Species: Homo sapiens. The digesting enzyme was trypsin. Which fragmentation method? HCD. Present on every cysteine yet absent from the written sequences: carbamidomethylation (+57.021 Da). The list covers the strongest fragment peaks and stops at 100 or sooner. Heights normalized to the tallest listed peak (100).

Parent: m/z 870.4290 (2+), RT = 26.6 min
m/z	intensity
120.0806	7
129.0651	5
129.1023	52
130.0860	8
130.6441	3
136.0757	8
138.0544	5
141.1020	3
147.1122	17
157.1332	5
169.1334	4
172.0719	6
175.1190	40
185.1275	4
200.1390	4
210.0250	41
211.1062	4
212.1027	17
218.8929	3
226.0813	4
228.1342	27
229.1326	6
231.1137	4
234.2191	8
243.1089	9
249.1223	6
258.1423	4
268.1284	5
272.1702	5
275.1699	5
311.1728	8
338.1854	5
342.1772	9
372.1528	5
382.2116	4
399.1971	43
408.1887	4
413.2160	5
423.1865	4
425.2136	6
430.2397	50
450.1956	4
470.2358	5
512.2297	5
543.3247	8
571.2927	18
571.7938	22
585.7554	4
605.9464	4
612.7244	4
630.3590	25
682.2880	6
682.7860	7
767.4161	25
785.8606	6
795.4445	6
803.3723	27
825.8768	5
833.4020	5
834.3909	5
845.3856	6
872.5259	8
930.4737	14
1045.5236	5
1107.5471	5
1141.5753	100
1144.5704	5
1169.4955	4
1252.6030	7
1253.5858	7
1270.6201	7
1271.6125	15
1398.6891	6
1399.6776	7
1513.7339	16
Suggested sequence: [+43.0058]-ALNGAEPNYHSLPSAR
Certainty: firm
Mass error: +2.7 ppm
Cleavages seen: 11 of 15
From protein: Ragulator complex protein LAMTOR1 (LAMTOR1, Q6IAA8)
Location: 32-47
Organism: Homo sapiens
Precursor neutral mass: 1738.843 Da
Order not fixed by the main ion series: A1-L2, P7-N8, P13-A15
Labelled peaks: 1141.5753: y10; 430.2397: y4; 399.1971: b4; 175.1190: y1; 228.1342: b2; 630.3590: y6; 767.4161: y7; 571.7938: y10++ isotope; 571.2927: y10++; 212.1027: PN internal; 930.4737: y8; 243.1089: NGA internal; 342.1772: b3; 543.3247: y5; 136.0757: imm(Y); 1252.6030: y11-H2O; 1253.5858: y11-NH3; 1270.6201: y11; 172.0719: NG internal; 229.1326: y2-NH3; 413.2160: y4-NH3; 372.1528: NGAE internal; 129.0651: GA internal; 470.2358: b5; 200.1390: a2